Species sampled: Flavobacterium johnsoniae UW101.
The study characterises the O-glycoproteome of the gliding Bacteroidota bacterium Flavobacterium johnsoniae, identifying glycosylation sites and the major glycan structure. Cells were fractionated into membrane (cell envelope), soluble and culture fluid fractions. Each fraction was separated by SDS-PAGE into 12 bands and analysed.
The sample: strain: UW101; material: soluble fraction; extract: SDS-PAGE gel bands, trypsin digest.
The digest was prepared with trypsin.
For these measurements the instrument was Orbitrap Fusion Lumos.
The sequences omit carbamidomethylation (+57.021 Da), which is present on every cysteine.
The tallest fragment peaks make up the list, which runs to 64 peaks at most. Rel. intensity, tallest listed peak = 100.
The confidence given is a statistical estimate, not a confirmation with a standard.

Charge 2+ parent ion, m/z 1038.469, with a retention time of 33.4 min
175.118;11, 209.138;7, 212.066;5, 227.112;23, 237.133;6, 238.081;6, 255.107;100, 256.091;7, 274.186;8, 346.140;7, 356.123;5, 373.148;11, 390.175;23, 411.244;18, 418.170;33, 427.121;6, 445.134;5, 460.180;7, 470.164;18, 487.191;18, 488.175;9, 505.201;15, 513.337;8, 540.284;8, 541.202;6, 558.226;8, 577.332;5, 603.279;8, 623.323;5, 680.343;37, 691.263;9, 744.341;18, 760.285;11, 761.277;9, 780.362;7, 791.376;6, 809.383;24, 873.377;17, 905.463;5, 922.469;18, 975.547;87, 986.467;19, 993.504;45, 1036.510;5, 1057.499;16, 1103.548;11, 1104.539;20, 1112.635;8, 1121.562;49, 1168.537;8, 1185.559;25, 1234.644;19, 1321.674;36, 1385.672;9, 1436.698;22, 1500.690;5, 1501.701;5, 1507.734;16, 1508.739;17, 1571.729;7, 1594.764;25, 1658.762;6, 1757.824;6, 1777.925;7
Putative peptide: [Delta:H(2)C(2)]-NNYSADSIQALEGM[Oxidation]EHVR
Match confidence: very likely
Could also be: none close
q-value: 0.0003 | From protein: DNA gyrase subunit B (gyrB, A5FHP2) | Taxon: Flavobacterium johnsoniae | Observed mass: 2074.923 Da
Peak identities: 175.118 -> y(1)+ +R, 274.186 -> y(2)+ +V, 411.244 -> y(3)+ +H, 540.284 -> y(4)+ +E, 744.341 -> y(6)+ +GM[Oxidation], 873.377 -> y(7)+ +E, 986.467 -> y(8)+ +L, 1057.499 -> y(9)+ +A, 1185.559 -> y(10)+ +Q, 1385.672 -> y(12)+ +SI, 1500.690 -> y(13)+ +D, 1571.729 -> y(14)+ +A, 1658.762 -> y(15)+ +S, 255.107 -> b(2)+ +[Delta:H(2)C(2)]-NN, 418.170 -> b(3)+ +Y, 505.201 -> b(4)+ +S, 691.263 -> b(6)+ +AD, 623.323 -> y(5)-CH4SO+, 680.343 -> y(6)-CH4SO+, 809.383 -> y(7)-CH4SO+, 922.469 -> y(8)-CH4SO+, 993.504 -> y(9)-CH4SO+, 1121.562 -> y(10)-CH4SO+, 1168.537 -> y(10)-NH3+, 1234.644 -> y(11)-CH4SO+, 1321.674 -> y(12)-CH4SO+, 1436.698 -> y(13)-CH4SO+, 1507.734 -> y(14)-CH4SO+, 1594.764 -> y(15)-CH4SO+, 1757.824 -> y(16)-CH4SO+, 238.081 -> b(2)-NH3+, 487.191 -> b(4)-H2O+, 488.175 -> b(4)-NH3+, 558.226 -> b(5)-H2O+, 760.285 -> b(7)-H2O+, 227.112 -> a(2)+, 390.175 -> a(3)+, 209.138 -> internal HV-CO, 237.133 -> internal HV, 1501.701 -> y(13)+ iso1, 1508.739 -> y(14)-CH4SO+ iso1